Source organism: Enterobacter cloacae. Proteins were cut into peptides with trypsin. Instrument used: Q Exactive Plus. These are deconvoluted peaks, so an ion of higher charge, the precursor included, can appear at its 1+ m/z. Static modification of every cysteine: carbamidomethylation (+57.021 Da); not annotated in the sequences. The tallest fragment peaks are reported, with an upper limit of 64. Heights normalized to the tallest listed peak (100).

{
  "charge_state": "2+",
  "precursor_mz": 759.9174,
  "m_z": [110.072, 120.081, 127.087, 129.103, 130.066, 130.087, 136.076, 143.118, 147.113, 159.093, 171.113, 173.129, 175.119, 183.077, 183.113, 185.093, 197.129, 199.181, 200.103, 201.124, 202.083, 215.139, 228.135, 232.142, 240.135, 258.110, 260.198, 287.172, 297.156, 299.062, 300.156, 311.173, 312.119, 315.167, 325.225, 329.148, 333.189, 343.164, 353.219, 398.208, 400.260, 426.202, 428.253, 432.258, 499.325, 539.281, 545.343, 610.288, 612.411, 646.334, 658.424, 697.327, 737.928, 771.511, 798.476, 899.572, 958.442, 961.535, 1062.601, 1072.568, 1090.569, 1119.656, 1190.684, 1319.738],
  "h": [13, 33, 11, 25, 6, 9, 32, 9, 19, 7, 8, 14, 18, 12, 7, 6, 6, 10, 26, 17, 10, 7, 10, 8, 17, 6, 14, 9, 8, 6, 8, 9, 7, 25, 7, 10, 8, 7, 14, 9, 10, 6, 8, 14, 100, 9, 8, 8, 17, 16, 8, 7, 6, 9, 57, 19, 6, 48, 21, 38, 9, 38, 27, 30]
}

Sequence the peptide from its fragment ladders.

The precursor at m/z 759.9174 with charge 2+ has a neutral mass of 1517.820 Da.

Stepping through the y ions from the C-terminus, beginning from water plus a proton (19.018):
y1 175.119: +156.101 = R
y2 232.142: +57.023 = G
y3 333.189: +101.047 = T
y4 432.258: +99.069 = V
y5 545.343: +113.085 = L/I
y6 658.424: +113.081 = L/I
y7 771.511: +113.087 = L/I
y8 899.572: +128.061 = Q
y10 1119.656: +220.084 = a gap (could be G + Y, in either order)
y11 1190.684: +71.028 = A
y12 1319.738: +129.054 = E
How far from the last y ion to MH+? 199.09 = a gap (could be A + Q, in either order)

b ions, from the N-terminus, starting at a proton (1.007):
b2 200.103: +199.096 = a gap (could be A + Q, in either order)
b3 329.148: +129.045 = E

Sequence with mass gaps: {199.096}EA{220.084}QLLLVTGR. L is written for L/I.

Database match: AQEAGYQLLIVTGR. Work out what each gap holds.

AQ accounts for the 199.096 gap (calc. 199.096).
GY accounts for the 220.084 gap (calc. 220.085).
Peptide mass: 1517.820 Da (calculated).

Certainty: very high, 99%
Assigned peaks: [(175.119, "y1 +R"), (232.142, "y2 +G"), (333.189, "y3 +T"), (432.258, "y4 +V"), (545.343, "y5 +I"), (658.424, "y6 +L"), (771.511, "y7 +L"), (899.572, "y8 +Q"), (1119.656, "y10 +GY"), (1190.684, "y11 +A"), (1319.738, "y12 +E"), (200.103, "b2 +AQ"), (329.148, "b3 +E"), (183.077, "b2-NH3"), (312.119, "b3-NH3"), (258.110, "EAG internal"), (136.076, "immonium Y")]